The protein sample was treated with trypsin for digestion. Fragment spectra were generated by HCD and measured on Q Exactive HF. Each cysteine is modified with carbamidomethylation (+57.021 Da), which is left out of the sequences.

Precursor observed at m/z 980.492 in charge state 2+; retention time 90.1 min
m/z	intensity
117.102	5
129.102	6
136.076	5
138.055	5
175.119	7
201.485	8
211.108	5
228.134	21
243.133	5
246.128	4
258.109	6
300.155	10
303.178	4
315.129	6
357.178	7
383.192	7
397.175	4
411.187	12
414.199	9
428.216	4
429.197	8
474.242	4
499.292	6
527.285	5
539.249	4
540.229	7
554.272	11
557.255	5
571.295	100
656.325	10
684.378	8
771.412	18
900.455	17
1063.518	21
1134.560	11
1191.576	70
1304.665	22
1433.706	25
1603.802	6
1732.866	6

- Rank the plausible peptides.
  VQEGIEIGAYESIPGNQR [0.99]

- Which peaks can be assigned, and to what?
  136.076 = Imm-Y, 175.119 = y1, 211.108 = b2-NH3, 228.134 = b2, 243.133 = internal IE, 258.109 = internal QE, 300.155 = internal EGI, 303.178 = y2, 315.129 = internal QEG, 357.178 = b3, 397.175 = b4-NH3, 414.199 = b4, 428.216 = internal QEGI, 429.197 = internal EGIE, 474.242 = y4, 499.292 = a5, 527.285 = b5, 554.272 = y5-NH3, 571.295 = y5, 656.325 = b6, 684.378 = y6, 771.412 = y7, 900.455 = y8, 1063.518 = y9, 1134.560 = y10, 1191.576 = y11, 1304.665 = y12, 1433.706 = y13, 1603.802 = y15, 1732.866 = y16

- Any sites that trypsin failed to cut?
  Missed sites: 0.